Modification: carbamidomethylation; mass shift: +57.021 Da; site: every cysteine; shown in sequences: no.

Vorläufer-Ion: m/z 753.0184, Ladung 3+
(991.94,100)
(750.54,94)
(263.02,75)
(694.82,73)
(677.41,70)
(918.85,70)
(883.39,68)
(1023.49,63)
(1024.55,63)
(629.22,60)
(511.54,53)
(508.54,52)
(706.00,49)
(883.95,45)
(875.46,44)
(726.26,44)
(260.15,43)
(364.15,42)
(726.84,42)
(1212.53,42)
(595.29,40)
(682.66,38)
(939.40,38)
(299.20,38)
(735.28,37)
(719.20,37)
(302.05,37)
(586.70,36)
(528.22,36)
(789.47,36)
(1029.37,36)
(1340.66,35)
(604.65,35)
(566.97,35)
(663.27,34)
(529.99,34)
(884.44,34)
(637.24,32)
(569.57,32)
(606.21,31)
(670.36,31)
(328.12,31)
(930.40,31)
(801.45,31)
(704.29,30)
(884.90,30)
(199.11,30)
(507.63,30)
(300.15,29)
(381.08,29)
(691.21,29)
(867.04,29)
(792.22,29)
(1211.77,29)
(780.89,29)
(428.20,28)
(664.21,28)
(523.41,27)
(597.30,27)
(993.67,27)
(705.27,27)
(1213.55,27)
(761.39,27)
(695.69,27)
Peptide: M[Oxidation]DTQPSNQGASTPHTAEEVLK (strong)
Formula: C92H149N27O37S | Monoisotopic mass: 2256.0328 Da | Matched intensity: 22% | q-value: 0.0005 | From protein: EamA domain-containing protein (Tery_0269, Q119S2) | Location: 5-25 | Organism: Trichodesmium erythraeum | Order taken from the database: P5-S6, N7-Q8, S11-T12, P13-H14, T15-V19, L20-K21
Fragment ions: 260.15 is y2 | 789.47 is y7 | 1023.49 is y9 | 1211.77 is y11 | 606.21 is y11 2+ | 428.20 is y12 3+ | 670.36 is y13 2+ | 528.22 is y15 3+ | 883.39 is y17 2+ | 704.29 is y20 3+ | 263.02 is b2 | 364.15 is b3 | 735.28 is b14 2+ | 597.30 is y11-H2O 2+

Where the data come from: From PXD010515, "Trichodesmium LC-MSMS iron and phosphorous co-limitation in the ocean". Species: Trichodesmium erythraeum IMS101. Sample conditions: strain: IMS101. The peptides result from digestion with trypsin. MS used: Orbitrap Fusion. Fragment masses are of low resolution, good to about 0.5 m/z.